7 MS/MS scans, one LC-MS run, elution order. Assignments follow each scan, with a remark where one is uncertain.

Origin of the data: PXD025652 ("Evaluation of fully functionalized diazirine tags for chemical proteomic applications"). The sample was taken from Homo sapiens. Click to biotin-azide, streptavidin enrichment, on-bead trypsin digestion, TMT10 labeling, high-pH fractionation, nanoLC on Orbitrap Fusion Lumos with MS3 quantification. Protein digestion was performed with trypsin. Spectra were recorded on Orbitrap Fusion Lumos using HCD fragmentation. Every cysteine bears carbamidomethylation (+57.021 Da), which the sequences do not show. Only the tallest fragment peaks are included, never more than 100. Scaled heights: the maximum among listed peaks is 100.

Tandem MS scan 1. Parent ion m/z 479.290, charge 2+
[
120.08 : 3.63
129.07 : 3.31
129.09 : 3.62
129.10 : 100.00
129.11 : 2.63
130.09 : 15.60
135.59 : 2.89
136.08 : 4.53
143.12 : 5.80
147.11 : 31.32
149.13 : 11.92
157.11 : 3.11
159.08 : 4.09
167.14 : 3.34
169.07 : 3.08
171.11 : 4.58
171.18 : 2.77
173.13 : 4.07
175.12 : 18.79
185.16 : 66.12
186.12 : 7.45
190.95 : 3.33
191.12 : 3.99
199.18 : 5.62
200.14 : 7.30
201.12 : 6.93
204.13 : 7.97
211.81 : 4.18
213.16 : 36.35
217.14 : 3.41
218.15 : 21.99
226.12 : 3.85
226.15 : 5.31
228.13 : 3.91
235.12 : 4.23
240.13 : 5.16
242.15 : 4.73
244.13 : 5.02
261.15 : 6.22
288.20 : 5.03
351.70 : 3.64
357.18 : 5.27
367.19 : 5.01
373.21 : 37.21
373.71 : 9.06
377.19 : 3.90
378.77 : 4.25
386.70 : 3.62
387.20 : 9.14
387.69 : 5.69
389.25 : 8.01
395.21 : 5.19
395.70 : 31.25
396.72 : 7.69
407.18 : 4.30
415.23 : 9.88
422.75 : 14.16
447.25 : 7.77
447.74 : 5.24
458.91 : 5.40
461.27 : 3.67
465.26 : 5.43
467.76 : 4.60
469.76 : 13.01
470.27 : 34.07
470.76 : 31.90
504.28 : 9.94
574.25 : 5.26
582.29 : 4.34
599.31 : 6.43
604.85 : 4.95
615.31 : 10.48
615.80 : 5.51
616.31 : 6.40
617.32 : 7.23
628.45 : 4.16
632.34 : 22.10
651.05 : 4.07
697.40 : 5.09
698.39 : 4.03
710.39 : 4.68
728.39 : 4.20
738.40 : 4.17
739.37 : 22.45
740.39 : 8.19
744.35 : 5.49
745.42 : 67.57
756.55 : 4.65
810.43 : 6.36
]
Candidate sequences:
* LVIQDKNK (99%)
Explained peaks:
| m/z | ion |
|---|---|
| 129.10 | y1-H2O |
| 745.42 | y6 |
| 185.16 | a2 |
| 373.21 | y6++ |
| 213.16 | b2 |
| 147.11 | y1 |
| 632.34 | y5 |
| 130.09 | y1-NH3 |
| 422.75 | y7++ |
| 615.31 | y5-NH3 |
| 504.28 | y4 |
| 389.25 | y3 |
| 261.15 | y2 |
| 357.18 | IQD internal |
| 244.13 | y2-NH3 |
| 728.39 | y6-NH3 |

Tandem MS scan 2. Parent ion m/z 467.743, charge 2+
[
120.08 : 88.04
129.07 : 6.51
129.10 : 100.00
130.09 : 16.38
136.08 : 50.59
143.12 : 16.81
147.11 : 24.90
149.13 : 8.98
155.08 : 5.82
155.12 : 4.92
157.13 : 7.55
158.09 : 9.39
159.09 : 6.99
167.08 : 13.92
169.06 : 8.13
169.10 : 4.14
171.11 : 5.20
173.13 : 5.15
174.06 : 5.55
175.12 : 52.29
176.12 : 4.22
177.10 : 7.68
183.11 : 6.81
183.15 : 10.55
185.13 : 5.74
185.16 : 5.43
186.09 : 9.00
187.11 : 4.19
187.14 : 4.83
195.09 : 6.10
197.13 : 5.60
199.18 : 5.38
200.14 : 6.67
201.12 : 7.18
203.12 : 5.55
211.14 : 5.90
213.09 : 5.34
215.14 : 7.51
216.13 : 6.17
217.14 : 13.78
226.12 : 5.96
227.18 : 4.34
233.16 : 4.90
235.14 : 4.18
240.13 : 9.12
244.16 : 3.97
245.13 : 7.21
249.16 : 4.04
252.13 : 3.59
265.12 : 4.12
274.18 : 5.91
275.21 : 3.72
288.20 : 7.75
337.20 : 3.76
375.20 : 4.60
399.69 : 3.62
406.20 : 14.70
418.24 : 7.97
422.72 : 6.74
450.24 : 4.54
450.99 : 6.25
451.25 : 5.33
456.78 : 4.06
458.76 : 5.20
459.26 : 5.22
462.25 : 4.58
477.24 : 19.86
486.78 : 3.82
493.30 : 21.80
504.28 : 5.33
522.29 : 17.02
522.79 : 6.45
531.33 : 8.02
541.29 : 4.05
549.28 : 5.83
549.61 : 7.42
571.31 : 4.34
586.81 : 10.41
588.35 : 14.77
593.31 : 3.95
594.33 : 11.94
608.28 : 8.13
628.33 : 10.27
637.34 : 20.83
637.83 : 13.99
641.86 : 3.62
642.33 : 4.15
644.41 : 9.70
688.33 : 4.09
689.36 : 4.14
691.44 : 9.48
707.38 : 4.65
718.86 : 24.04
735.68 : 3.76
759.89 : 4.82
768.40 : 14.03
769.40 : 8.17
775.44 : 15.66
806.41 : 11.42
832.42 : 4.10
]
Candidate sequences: unidentified

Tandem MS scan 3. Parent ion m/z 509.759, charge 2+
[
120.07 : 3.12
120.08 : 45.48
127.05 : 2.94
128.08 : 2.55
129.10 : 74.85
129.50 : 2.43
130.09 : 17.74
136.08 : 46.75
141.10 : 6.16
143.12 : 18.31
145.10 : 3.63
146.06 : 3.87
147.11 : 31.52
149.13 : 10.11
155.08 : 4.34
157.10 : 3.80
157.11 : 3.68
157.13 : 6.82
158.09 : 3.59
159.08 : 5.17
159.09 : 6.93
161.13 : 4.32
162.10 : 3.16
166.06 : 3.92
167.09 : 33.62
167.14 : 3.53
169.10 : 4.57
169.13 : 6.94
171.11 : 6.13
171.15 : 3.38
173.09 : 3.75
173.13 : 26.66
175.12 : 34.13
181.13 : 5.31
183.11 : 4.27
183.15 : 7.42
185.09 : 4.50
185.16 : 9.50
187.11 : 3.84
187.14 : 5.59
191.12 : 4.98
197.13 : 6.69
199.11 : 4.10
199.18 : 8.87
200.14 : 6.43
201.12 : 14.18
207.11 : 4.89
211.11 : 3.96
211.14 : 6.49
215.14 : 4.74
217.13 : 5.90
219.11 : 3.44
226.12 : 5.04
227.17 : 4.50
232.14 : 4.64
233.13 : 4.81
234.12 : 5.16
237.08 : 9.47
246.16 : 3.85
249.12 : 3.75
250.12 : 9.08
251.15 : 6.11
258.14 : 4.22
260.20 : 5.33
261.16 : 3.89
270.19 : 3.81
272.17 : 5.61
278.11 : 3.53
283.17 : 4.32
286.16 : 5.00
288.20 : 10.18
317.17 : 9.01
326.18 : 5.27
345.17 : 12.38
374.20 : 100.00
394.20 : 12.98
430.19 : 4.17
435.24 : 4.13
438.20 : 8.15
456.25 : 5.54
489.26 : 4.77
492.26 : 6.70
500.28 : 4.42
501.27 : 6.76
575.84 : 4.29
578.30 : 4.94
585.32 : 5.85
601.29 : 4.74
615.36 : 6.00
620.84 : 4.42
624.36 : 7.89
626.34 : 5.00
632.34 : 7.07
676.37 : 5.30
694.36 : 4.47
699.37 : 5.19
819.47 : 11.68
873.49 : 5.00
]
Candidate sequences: no reliable match

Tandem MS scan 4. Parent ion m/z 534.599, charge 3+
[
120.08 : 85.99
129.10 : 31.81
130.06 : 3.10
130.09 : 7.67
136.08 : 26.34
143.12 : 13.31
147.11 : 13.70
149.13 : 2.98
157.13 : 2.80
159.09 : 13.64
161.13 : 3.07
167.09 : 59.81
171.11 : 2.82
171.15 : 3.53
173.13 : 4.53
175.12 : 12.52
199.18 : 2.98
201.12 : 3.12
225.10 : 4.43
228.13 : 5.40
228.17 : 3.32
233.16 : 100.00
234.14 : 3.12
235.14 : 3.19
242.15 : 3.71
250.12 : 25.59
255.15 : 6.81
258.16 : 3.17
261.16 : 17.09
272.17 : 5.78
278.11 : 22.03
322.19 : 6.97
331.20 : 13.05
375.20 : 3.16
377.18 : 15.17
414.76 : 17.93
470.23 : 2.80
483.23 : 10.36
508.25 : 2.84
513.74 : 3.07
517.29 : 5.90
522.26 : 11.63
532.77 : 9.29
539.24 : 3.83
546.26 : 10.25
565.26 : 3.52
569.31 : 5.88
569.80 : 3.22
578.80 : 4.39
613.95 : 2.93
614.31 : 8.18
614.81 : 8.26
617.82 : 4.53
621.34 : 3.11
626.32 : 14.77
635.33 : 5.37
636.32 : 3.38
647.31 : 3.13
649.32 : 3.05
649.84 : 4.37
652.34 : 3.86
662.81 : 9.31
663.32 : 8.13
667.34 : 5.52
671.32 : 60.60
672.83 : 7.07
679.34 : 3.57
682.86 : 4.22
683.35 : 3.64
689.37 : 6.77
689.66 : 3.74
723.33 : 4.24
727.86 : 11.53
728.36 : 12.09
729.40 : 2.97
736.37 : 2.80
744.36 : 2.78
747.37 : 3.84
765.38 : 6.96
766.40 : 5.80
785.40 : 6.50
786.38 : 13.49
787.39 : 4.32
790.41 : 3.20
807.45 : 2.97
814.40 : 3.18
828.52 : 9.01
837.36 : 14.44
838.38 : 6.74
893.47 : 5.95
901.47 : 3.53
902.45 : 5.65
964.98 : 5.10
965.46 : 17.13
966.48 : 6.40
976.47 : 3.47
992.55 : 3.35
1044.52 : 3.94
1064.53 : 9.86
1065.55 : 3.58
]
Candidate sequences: not identified

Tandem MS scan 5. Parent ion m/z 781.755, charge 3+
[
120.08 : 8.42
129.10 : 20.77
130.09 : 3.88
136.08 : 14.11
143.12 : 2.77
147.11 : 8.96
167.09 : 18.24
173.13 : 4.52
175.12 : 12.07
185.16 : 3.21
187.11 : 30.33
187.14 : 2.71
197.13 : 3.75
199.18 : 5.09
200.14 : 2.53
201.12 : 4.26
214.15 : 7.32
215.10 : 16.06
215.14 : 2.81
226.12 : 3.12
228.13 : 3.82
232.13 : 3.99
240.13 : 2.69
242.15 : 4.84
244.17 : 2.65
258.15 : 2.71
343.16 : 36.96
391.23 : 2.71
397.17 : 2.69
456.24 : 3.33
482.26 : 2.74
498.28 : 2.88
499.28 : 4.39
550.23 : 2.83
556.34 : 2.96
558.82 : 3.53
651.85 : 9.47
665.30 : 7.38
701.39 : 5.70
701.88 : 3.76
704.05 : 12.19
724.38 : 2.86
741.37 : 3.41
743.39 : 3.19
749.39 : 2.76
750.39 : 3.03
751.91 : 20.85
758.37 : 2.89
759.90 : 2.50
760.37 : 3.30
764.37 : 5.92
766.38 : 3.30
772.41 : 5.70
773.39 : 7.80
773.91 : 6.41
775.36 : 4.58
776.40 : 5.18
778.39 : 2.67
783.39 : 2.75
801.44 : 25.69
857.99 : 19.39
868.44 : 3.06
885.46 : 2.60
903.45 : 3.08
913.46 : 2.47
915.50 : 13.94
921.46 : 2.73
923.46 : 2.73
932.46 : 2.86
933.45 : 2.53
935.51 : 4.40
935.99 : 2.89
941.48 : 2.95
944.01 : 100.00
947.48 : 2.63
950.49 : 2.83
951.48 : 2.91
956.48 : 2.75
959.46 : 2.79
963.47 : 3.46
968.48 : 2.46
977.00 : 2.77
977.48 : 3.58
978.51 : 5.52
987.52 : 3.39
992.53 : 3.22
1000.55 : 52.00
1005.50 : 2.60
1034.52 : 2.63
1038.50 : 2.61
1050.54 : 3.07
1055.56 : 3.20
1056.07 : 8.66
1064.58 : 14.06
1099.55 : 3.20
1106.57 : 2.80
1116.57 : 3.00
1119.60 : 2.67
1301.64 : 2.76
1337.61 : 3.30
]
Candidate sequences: not identified

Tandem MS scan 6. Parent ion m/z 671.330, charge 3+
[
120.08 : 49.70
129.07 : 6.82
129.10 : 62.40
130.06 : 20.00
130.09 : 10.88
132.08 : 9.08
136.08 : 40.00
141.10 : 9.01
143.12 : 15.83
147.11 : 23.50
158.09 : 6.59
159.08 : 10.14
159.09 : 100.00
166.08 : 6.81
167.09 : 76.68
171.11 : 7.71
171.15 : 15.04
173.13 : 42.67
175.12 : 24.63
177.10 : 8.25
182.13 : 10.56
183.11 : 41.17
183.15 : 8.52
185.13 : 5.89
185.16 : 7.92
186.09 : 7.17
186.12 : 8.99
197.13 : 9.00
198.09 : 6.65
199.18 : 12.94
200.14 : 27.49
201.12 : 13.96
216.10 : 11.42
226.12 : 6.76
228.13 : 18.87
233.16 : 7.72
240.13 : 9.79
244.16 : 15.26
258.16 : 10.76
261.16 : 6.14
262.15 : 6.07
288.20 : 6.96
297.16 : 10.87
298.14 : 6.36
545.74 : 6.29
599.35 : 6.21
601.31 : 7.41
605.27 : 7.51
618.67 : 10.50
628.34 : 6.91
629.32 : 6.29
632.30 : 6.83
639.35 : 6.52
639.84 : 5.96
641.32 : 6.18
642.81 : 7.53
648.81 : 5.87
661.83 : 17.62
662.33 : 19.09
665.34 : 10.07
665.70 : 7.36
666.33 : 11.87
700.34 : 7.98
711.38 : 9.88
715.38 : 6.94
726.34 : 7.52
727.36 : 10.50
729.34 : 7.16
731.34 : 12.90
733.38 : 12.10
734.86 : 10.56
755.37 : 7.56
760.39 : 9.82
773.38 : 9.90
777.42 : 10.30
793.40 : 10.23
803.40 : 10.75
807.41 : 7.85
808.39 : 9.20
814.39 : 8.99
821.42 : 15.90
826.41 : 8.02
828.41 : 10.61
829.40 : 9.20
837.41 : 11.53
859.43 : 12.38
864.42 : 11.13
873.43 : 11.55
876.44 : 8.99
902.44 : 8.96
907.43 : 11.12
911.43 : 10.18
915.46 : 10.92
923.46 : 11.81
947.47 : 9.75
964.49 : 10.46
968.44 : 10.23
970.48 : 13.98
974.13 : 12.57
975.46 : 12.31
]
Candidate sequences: unknown

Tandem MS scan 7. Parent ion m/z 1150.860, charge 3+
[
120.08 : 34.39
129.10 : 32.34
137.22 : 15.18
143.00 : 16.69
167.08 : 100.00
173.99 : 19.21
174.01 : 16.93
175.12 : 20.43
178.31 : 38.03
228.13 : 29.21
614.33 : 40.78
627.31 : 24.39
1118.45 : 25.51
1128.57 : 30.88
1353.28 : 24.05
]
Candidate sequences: unknown